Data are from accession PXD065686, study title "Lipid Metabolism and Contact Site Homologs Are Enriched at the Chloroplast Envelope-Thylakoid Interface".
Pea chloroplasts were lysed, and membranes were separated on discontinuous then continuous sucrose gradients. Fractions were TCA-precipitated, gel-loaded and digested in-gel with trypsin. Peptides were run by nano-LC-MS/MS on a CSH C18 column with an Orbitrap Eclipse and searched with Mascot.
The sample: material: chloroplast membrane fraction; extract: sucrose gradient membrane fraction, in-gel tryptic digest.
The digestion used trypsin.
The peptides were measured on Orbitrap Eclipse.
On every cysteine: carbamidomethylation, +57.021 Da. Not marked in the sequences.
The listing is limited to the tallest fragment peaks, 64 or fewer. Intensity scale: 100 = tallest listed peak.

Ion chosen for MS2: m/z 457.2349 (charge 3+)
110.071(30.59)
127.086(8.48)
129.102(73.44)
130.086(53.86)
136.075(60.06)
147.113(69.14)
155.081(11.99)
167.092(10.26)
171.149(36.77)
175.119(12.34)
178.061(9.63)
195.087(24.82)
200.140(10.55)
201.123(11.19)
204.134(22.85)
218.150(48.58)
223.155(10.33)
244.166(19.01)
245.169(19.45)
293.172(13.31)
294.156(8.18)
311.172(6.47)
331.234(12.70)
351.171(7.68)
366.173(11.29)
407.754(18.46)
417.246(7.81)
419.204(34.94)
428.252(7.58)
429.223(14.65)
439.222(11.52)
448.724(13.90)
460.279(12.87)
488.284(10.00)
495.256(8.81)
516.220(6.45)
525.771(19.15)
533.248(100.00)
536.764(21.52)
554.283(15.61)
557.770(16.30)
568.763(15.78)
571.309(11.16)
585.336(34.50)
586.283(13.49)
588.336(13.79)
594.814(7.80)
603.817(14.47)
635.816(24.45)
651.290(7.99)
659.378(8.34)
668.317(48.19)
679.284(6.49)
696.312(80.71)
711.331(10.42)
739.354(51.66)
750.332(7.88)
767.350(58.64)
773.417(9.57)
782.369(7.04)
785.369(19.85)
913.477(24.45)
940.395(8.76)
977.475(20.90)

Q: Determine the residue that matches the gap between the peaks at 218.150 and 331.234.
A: The separation is 113.084, consistent with leucine or isoleucine (L/I) at residue mass 113.084.

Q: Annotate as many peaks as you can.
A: 147.113 y1 +K, 218.150 y2 +A, 331.234 y3 +L, 460.279 y4 +E, 588.336 y5 +Q, 659.378 y6 +A, 773.417 y7 +N, 977.475 y9 +GM[Oxidation], 557.770 y10^2 +H, 586.283 y11^2 +G, 635.816 y12^2 +V, 711.331 b7, 782.369 b8 +A, 129.102 y1-H2O, 130.086 y1-NH3, 200.140 y2-H2O, 201.123 y2-NH3, 571.309 y5-NH3, 913.477 y9-CH4SO, 525.771 y10-CH4SO^2, 554.283 y11-CH4SO^2, 603.817 y12-CH4SO^2, 171.149 a2, 294.156 internal VGH, 110.071 Imm-H

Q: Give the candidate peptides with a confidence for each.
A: VVGHGM[Oxidation]NAQELAK
Assignment confidence: 0.99
Probable co-eluting peptide: RFDNYAK, 2+, precursor 457.23. Ions: 419.204 b3, 495.256 y4, 533.248 b4, 696.312 b5, 767.350 b6